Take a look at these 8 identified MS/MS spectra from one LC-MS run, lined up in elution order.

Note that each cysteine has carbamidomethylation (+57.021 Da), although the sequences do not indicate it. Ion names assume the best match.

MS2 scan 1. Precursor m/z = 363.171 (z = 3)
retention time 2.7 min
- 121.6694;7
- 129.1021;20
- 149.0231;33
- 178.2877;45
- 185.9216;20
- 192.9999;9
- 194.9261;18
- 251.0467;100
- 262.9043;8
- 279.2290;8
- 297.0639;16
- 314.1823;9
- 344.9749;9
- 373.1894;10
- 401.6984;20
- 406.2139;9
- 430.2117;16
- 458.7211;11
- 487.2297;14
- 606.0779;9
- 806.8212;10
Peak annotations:
373.1894 y8^2+
401.6984 y9^2+
430.2117 y10^2+
458.7211 y11^2+
487.2297 y12^2+
Shortlist: {"GGGGGGGGGGGRER": "90%"}

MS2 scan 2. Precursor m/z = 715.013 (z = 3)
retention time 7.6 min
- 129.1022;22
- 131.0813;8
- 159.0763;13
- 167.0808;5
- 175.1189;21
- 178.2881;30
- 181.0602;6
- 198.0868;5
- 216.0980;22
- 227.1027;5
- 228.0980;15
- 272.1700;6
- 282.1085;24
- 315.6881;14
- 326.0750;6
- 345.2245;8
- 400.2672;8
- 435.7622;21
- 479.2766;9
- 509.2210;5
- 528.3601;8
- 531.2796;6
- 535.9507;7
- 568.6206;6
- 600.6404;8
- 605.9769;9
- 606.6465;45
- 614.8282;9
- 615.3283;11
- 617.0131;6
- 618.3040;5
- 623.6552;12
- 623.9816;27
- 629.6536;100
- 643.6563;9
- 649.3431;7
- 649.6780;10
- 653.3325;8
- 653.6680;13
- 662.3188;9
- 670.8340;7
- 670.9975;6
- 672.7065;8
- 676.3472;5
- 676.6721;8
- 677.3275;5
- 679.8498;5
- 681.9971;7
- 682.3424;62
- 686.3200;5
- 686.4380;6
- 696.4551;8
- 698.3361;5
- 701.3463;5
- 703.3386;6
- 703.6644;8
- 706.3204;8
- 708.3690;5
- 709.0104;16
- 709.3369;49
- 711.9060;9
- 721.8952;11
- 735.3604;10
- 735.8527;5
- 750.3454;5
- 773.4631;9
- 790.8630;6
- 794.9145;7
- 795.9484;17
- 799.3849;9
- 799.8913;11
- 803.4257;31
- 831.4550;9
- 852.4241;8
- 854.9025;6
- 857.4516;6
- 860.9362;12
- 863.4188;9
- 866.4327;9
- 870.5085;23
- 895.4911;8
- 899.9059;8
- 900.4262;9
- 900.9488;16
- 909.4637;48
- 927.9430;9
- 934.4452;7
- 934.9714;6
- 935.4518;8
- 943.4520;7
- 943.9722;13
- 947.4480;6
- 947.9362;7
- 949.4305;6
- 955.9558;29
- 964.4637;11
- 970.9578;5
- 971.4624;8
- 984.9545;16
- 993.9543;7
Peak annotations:
175.1189 y1
345.2245 y3
315.6881 y5^2+
614.8282 y10^2+
964.4637 y16^2+
216.0980 b2
899.9059 b15^2+
984.9545 b17^2+
670.8340 y11-NH3^2+
735.3604 y12-NH3^2+
799.3849 y13-NH3^2+
863.4188 y14-NH3^2+
955.9558 y16-NH3^2+
198.0868 b2-H2O
709.0104 prec-H2O^3+
709.3369 prec-NH3^3+
615.3283 y10^2+ isotope
799.8913 y13-NH3^2+ isotope
Shortlist: {"SQGQQQEERGQQEREVAR": "90%"}

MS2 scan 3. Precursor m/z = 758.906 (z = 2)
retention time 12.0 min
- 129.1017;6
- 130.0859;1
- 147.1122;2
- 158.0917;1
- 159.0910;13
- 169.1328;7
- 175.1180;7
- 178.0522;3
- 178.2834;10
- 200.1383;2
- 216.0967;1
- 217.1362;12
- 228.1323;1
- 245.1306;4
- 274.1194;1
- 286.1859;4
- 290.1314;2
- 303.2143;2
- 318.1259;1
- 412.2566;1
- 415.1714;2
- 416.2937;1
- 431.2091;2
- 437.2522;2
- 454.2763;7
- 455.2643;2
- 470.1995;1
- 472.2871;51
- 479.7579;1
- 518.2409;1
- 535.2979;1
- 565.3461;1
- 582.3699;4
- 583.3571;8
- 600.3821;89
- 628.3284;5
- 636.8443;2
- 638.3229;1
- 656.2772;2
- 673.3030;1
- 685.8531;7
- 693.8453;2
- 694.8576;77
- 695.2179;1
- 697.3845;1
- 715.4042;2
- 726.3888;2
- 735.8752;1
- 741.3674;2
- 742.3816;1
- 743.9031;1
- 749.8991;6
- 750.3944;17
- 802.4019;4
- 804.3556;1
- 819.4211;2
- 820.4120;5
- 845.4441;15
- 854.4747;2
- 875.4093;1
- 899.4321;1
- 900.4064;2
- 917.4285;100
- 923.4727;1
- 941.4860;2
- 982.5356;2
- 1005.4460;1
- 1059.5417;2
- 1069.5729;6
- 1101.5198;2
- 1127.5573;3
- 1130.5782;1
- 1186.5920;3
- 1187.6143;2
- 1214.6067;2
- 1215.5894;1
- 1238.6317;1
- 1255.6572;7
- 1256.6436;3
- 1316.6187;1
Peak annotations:
147.1122 y1
303.2143 y2
416.2937 y3
600.3821 y5
715.4042 y6
636.8443 y10^2+
245.1306 b2
431.2091 b3
518.2409 b4
802.4019 b6
917.4285 b7
1101.5198 b9
1214.6067 b10
685.8531 b11^2+
129.1017 y1-H2O
130.0859 y1-NH3
286.1859 y2-NH3
582.3699 y5-H2O
583.3571 y5-NH3
854.4747 y7-NH3
982.5356 y8-NH3
1069.5729 y9-NH3
535.2979 y9-NH3^2+
1255.6572 y10-NH3
628.3284 y10-NH3^2+
693.8453 y11-NH3^2+
899.4321 b7-H2O
900.4064 b7-NH3
217.1362 a2
749.8991 prec-H2O^2+
750.3944 prec-NH3^2+
216.0967 internal SQ
274.1194 internal WS
290.1314 internal MW-CO
318.1259 internal MW
454.2763 internal PSLR
159.0910 imm W
Shortlist: {"IMWSQRDPSLRK": "99%"}

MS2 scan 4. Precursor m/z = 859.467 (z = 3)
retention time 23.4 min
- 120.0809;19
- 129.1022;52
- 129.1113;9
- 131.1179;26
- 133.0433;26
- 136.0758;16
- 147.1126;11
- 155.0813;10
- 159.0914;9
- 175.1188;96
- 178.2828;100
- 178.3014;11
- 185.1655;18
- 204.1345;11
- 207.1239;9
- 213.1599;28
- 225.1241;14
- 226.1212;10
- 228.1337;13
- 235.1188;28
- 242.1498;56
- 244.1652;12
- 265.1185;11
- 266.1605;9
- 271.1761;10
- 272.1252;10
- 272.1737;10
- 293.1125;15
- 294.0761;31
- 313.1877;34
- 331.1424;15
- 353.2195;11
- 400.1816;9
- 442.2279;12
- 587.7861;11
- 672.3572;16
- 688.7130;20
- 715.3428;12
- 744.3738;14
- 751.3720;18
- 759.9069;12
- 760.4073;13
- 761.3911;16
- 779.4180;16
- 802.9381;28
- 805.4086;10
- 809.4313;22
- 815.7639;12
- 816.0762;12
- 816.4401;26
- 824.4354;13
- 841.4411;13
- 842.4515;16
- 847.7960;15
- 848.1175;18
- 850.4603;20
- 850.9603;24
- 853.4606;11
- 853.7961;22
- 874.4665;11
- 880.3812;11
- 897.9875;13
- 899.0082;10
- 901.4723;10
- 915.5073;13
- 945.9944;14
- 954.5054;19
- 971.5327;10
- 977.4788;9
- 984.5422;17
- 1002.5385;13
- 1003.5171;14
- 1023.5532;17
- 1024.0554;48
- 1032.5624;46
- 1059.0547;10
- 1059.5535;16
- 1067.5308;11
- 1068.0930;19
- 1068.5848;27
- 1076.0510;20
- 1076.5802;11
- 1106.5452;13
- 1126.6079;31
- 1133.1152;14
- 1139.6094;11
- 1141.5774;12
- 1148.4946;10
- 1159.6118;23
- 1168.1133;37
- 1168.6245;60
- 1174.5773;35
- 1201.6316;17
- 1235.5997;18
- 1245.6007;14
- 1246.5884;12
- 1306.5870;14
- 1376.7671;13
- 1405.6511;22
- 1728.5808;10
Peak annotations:
175.1188 y1
759.9069 y13^2+
809.4313 y14^2+
915.5073 y16^2+
1032.5624 y18^2+
1068.0930 y19^2+
1168.1133 y21^2+
242.1498 b2
313.1877 b3
442.2279 b4
1201.6316 b22^2+
672.3572 y5-NH3
850.4603 y15-NH3^2+
1023.5532 y18-H2O^2+
1024.0554 y18-NH3^2+
1059.5535 y19-NH3^2+
1159.6118 y21-NH3^2+
225.1241 b2-NH3
842.4515 b8-H2O
853.4606 prec-H2O^3+
853.7961 prec-NH3^3+
272.1252 internal AEA
400.1816 internal QAEA
120.0809 imm F
129.1113 imm R
760.4073 y13^2+ isotope
850.9603 y15-NH3^2+ isotope
1168.6245 y21^2+ isotope
Shortlist: {"LQAEAPHIVVGTPGRVFDMLNRR": "90%"}

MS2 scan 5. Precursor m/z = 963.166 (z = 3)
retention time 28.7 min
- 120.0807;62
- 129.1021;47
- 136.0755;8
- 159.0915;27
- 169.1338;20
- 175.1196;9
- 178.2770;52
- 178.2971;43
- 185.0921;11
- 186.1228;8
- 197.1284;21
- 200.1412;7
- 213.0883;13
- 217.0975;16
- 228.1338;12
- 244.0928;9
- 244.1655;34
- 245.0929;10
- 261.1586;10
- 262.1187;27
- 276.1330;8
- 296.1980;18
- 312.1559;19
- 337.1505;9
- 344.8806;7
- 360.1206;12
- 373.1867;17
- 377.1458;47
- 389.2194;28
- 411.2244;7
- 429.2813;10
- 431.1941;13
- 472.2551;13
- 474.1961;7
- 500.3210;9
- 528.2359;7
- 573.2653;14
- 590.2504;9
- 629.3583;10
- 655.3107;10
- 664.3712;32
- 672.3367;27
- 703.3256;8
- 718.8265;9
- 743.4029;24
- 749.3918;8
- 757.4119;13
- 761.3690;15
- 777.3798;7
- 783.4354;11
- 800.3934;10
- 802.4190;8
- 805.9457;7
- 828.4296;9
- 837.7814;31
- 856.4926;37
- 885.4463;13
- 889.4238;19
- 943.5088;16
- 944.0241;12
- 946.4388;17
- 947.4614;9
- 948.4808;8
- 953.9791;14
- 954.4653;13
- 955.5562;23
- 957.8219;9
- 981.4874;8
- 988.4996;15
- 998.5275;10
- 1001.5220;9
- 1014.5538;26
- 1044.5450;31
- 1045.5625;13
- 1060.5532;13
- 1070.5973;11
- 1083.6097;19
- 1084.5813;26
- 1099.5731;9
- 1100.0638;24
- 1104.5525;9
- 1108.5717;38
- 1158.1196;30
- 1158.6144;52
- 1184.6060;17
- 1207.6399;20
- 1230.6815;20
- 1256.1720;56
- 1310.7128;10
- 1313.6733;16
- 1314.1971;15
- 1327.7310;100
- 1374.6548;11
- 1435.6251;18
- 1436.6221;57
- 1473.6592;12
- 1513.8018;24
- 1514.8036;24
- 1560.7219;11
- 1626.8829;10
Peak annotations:
244.1655 y2
429.2813 y4
500.3210 y5
629.3583 y6
743.4029 y7
856.4926 y8
955.5562 y9
1083.6097 y10
1230.6815 y11
1327.7310 y12
664.3712 y12^2+
1513.8018 y13
757.4119 y13^2+
1626.8829 y14
943.5088 y16^2+
1044.5450 y18^2+
1108.5717 y19^2+
1158.1196 y20^2+
1207.6399 y21^2+
1256.1720 y22^2+
837.7814 y22^3+
1313.6733 y23^2+
262.1187 b2
377.1458 b3
474.1961 b4
573.2653 b5
672.3367 b6
800.3934 b7
1374.6548 b12
1560.7219 b13
129.1021 y1-H2O
1310.7128 y12-NH3
1099.5731 y19-H2O^2+
1100.0638 y19-NH3^2+
245.0929 b2-NH3
360.1206 b3-NH3
655.3107 b6-NH3
169.1338 internal PV-CO
185.0921 internal DP-CO
186.1228 internal GK
197.1284 internal PV
213.0883 internal DP
228.1338 internal VQ
244.0928 internal NE
276.1330 internal FQ
296.1980 internal PVV
312.1559 internal DPV
373.1867 internal PFQ
411.2244 internal DPVV
472.2551 internal PFQV
120.0807 imm F
159.0915 imm W
1158.6144 y20^2+ isotope
1514.8036 y13 isotope
Shortlist: {"FNDPVVQSDMKLWPFQVINEAGKPK": "99%"}

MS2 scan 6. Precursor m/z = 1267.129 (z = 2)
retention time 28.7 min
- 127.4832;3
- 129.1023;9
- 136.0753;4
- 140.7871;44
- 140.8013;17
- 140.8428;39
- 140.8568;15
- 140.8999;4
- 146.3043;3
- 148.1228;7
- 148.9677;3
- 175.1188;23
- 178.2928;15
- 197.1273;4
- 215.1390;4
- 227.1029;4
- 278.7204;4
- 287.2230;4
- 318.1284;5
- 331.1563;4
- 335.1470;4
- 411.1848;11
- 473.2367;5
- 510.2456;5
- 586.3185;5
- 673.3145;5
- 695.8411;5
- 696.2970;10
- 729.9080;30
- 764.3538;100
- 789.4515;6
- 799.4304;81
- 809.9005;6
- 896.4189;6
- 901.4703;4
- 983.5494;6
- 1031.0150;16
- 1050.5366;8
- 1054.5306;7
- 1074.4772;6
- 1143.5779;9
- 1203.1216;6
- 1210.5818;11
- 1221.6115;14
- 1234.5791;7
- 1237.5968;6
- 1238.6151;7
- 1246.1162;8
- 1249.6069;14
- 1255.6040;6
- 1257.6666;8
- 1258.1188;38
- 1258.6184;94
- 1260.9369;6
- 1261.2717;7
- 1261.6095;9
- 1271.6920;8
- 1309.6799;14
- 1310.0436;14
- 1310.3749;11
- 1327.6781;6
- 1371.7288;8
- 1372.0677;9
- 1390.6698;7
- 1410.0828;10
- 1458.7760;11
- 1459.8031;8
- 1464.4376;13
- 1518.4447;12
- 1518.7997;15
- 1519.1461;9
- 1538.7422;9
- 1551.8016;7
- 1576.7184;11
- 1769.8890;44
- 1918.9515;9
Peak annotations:
175.1188 y1
335.1470 y2
764.3538 y6
1234.5791 y10
1390.6698 y11
695.8411 y11^2+
809.9005 y13^2+
1031.0150 y17^2+
1203.1216 y20^2+
1238.6151 y21^2+
473.2367 b5
586.3185 b6
1143.5779 b11
1769.8890 b16
1050.5366 b19^2+
318.1284 y2-NH3
1258.1188 prec-H2O^2+
1258.6184 prec-NH3^2+
Shortlist: {"GASKEILSEVERNLQDAMQVCR": "99%"}

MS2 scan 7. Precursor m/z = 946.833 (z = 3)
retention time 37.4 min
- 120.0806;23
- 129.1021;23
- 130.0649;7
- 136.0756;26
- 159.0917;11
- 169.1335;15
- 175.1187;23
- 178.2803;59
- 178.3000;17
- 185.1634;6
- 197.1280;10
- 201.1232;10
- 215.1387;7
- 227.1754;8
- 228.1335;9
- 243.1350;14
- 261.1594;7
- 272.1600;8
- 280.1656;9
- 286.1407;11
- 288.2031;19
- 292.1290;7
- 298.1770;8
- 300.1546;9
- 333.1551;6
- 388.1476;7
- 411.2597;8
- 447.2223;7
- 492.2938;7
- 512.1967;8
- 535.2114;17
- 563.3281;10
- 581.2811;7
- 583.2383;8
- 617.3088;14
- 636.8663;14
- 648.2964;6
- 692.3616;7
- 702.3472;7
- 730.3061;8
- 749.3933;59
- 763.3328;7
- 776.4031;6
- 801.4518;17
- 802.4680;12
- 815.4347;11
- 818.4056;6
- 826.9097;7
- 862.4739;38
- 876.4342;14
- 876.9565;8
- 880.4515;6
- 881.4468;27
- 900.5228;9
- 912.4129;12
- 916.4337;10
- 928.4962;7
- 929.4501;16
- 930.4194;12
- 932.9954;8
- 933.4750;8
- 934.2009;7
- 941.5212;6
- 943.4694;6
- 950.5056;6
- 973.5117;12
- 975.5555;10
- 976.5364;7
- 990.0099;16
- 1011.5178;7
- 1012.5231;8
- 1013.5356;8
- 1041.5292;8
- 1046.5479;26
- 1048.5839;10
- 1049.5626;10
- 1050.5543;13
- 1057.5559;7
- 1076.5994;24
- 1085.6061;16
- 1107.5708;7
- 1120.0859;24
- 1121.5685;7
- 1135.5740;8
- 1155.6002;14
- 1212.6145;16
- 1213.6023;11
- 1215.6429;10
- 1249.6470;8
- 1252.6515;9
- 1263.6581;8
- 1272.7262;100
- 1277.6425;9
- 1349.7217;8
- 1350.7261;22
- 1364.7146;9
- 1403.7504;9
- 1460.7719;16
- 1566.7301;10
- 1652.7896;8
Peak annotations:
175.1187 y1
492.2938 y4
563.3281 y5
692.3616 y6
749.3933 y7
862.4739 y8
975.5555 y9
1076.5994 y10
1272.7262 y12
636.8663 y12^2+
1403.7504 y13
1460.7719 y14
876.9565 y16^2+
1012.5231 y19^2+
702.3472 b7
815.4347 b8
973.5117 b10
1215.6429 b12
272.1600 internal AIS
280.1656 internal PVT-H2O
298.1770 internal PVT
300.1546 internal IGE
411.2597 internal PVTL
447.2223 internal EAVF
120.0806 imm F
136.0756 imm Y
159.0917 imm W
Shortlist: {"GTGKWTAISALEYGMPVTLIGEAVFAR": "99%"}

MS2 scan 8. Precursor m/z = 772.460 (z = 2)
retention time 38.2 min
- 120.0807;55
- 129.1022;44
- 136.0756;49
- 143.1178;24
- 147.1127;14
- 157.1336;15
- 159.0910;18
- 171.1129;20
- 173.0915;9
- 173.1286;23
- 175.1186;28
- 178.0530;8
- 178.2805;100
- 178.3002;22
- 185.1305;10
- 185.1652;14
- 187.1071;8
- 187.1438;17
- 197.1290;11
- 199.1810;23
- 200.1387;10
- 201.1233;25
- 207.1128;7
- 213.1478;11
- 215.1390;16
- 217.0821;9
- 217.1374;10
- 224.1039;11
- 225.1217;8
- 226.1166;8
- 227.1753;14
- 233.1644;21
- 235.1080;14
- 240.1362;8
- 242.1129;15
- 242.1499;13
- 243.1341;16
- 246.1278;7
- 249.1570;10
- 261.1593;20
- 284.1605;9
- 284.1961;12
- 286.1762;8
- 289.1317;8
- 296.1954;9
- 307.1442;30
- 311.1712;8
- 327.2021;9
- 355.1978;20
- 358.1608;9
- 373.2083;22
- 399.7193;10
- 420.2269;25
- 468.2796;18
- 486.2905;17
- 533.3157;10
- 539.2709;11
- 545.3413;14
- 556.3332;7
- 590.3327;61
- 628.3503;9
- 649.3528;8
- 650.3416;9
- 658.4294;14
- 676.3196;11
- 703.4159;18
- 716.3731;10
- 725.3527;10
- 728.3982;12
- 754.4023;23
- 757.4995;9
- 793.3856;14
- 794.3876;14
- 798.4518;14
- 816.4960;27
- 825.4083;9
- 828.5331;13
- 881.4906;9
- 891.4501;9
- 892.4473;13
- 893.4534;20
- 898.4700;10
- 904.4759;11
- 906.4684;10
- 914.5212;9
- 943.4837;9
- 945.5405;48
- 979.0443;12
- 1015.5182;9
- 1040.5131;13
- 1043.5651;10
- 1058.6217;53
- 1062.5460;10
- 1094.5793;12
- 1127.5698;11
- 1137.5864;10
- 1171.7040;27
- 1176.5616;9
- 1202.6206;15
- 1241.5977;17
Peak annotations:
147.1127 y1
307.1442 y2
420.2269 y3
533.3157 y4
590.3327 y5
703.4159 y6
816.4960 y7
945.5405 y8
1058.6217 y9
1171.7040 y10
173.0915 b2
373.2083 b4
486.2905 b5
129.1022 y1-H2O
289.1317 y2-H2O
242.1129 b3-H2O
355.1978 b4-H2O
468.2796 b5-H2O
284.1961 internal ILG
Shortlist: {"ATSLLLEILGLLCK": "99%"}

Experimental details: Derived from Mus musculus. Adult mouse testis lysate in nondenaturing buffer; IP with anti-SMG6, anti-SMG7 or rabbit IgG on Dynabeads Protein G; washed; nanoLC (C18, 30 min gradient) Orbitrap MS with HCD data-dependent acquisition. Sample details: material: chromatoid body from testis; genotype: control (Smg6 floxed, Ngn3-Cre negative); extract: DDX4 immunoprecipitation (chromatoid body isolation). Protein digestion was performed with trypsin. Acquisition details: instrument LTQ Orbitrap Elite, fragmentation HCD.